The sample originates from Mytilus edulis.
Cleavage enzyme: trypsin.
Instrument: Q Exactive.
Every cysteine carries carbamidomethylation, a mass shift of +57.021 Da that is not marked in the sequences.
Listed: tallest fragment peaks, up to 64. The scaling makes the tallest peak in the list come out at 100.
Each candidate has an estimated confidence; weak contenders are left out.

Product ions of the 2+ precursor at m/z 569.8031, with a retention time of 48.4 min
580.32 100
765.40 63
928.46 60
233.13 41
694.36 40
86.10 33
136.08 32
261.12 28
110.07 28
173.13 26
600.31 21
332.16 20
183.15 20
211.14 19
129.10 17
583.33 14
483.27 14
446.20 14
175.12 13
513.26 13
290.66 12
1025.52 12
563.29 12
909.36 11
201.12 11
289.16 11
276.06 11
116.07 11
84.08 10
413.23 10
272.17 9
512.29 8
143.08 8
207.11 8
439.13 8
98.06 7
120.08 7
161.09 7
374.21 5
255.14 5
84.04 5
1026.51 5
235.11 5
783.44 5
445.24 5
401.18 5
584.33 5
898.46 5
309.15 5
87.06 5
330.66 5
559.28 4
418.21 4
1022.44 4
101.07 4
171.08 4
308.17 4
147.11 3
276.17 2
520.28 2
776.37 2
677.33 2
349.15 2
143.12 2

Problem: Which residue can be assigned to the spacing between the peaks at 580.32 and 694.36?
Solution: That is a gap of 114.04, so it matches asparagine (N) (residue mass 114.04).

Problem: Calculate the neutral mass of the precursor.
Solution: In daltons, 1137.592, from (m/z − 1.00728) × 2.

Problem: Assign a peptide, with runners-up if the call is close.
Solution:
* LPYANPPNPR (0.99)

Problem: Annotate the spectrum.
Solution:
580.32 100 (y5)
765.40 63 (y7)
928.46 60 (y8)
233.13 41 (int PY-CO)
694.36 40 (y6)
86.10 33 (immonium L/I)
136.08 32 (immonium Y)
261.12 28 (int PY)
110.07 28 (?)
173.13 26 (?)
600.31 21 (?)
332.16 20 (int PYA)
183.15 20 (a2)
211.14 19 (b2)
129.10 17 (?)
583.33 14 (?)
483.27 14 (y4)
446.20 14 (int PYAN)
175.12 13 (y1)
513.26 13 (y9²⁺)
290.66 12 (y5²⁺)
1025.52 12 (?)
563.29 12 (y5-NH3)
909.36 11 (?)
201.12 11 (?)
289.16 11 (?)
276.06 11 (?)
116.07 11 (?)
84.08 10 (?)
413.23 10 (?)
272.17 9 (?)
512.29 8 (?)
143.08 8 (?)
207.11 8 (?)
439.13 8 (?)
98.06 7 (?)
120.08 7 (?)
161.09 7 (?)
374.21 5 (b3)
255.14 5 (y2-NH3)
84.04 5 (?)
1026.51 5 (?)
235.11 5 (int YA)
783.44 5 (?)
445.24 5 (b4)
401.18 5 (?)
584.33 5 (?)
898.46 5 (?)
309.15 5 (int NPP)
87.06 5 (immonium N)
330.66 5 (?)
559.28 4 (b5)
418.21 4 (?)
1022.44 4 (?)
101.07 4 (?)
171.08 4 (?)
308.17 4 (?)
147.11 3 (?)
276.17 2 (?)
520.28 2 (?)
776.37 2 (?)
677.33 2 (y6-NH3)
349.15 2 (int YAN)
143.12 2 (?)